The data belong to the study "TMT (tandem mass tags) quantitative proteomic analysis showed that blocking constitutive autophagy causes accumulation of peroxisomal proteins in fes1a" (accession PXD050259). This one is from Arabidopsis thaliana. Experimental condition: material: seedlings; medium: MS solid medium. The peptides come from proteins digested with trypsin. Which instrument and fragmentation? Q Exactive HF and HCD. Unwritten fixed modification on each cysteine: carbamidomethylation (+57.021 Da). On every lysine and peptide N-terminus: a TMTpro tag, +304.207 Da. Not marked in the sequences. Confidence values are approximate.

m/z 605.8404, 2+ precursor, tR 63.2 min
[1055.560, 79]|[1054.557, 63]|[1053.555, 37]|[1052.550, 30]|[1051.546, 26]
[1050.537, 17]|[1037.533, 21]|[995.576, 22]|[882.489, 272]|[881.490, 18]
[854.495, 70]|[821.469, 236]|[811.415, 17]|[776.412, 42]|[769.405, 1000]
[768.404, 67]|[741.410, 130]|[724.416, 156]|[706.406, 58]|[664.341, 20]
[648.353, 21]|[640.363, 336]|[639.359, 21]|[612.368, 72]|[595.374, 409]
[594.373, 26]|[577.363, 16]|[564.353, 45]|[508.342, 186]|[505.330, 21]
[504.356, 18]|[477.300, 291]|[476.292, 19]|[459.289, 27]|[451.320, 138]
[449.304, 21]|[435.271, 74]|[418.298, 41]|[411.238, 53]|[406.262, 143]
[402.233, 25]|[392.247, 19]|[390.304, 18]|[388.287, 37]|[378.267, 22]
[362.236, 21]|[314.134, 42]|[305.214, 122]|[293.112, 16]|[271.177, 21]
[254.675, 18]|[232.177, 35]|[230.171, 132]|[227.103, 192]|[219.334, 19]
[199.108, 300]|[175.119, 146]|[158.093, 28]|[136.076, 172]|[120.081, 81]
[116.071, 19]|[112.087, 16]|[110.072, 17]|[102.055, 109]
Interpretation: LENDFLR
Confidence: 90%
Theoretical neutral mass: 1209.6678 Da
Mass error: -1.3 ppm
Cleavages seen: 4 of 6
Stretches of unproven order: N3-D4, F5-L6
Marked peaks: 102.055 is Imm-E, 112.087 is Imm-R-NH3, 120.081 is Imm-F, 158.093 is y1-NH3, 175.119 is y1, 271.177 is y2-NH3, 305.214 is tag ion, 390.304 is a1, 418.298 is b1, 435.271 is y3, 664.341 is y5, 776.412 is b4